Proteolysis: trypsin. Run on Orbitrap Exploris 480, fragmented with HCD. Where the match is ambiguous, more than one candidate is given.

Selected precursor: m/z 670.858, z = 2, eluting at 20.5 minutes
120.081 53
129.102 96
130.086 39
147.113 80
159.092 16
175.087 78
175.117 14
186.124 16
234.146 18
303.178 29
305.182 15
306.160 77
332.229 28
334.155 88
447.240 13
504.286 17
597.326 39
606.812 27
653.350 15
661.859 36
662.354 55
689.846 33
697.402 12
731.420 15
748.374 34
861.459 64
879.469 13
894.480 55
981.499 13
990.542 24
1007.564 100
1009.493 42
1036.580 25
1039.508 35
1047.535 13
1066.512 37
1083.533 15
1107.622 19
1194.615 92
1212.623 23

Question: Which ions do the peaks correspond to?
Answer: 147.113 is y1; 332.229 is y3; 731.420 is y6; 894.480 is y7; 1007.564 is y8; 504.286 is y8++; 597.326 is y9++; 334.155 is b2; 447.240 is b3; 1009.493 is b7; 1066.512 is b8; 1194.615 is b9; 129.102 is y1-H2O; 130.086 is y1-NH3; 990.542 is y8-NH3; 306.160 is a2; 981.499 is a7; 661.859 is precursor-H2O++; 186.124 is internal GK; 120.081 is Imm-F; 159.092 is Imm-W; 662.354 is precursor-H2O++ iso1

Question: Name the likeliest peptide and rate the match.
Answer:
1. FWLYRNEGKK, probability 0.99

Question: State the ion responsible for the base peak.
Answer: At m/z 1007.564: y8, corresponding to the last 8 residues (LYRNEGKK), charge 1+.

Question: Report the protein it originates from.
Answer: Glycosyl hydrolase family 98 putative carbohydrate-binding module domain-containing protein (Amuc_0026, B2UL84), residues 255 to 264.

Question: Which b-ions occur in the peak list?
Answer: b2, b3, b7, b8 and b9.